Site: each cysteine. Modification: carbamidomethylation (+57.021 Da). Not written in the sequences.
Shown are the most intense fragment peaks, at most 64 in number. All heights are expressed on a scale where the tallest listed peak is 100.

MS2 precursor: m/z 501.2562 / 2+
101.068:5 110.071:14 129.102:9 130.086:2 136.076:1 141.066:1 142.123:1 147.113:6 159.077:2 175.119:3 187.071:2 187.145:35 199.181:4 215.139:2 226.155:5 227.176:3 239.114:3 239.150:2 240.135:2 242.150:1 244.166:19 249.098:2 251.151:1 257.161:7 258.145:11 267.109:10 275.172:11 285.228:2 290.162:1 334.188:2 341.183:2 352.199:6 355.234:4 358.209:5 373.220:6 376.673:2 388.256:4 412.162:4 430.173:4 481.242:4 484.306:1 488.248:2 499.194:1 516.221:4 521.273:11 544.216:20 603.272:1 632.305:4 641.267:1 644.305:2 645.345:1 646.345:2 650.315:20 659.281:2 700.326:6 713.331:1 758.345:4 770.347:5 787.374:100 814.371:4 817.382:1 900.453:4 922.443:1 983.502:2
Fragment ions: 147.113 -> y1 +K; 244.166 -> y2 +P; 358.209 -> y3 +N; 521.273 -> y4 +Y; 650.315 -> y5 +E; 787.374 -> y6 +H; 900.453 -> y7 +I; 215.139 -> b2 +TI; 352.199 -> b3 +H; 481.242 -> b4 +E; 644.305 -> b5 +Y; 758.345 -> b6 +N; 129.102 -> y1-H2O; 130.086 -> y1-NH3; 226.155 -> y2-H2O; 341.183 -> y3-NH3; 632.305 -> y5-H2O; 770.347 -> y6-NH3; 334.188 -> b3-H2O; 187.145 -> a2; 239.114 -> HE-CO internal; 249.098 -> HE-H2O internal; 251.151 -> IH internal; 267.109 -> HE internal; 412.162 -> HEY-H2O internal; 430.173 -> HEY internal; 544.216 -> HEYN internal; 110.071 -> immonium H; 136.076 -> immonium Y
Candidate sequences:
* TIHEYNPK, 0.99
Mass error: +0.1 ppm | Backbone bonds with an ion: 7 of 7 | Protein match: Uncharacterized protein (g.33079, A0A1B6FCI9) | Precursor neutral mass: 1000.498 Da | Order not fixed by the main ion series: none

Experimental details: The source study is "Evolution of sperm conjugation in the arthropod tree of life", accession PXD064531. Recorded for this sample: organism: Cuerna striata; material: spermatostyles (pooled from several males); extract: SDS-PAGE gel slice, in-gel tryptic digest; fraction: gel slice 3. Proteolytic enzyme: trypsin. Instrument of acquisition: Orbitrap Fusion Lumos.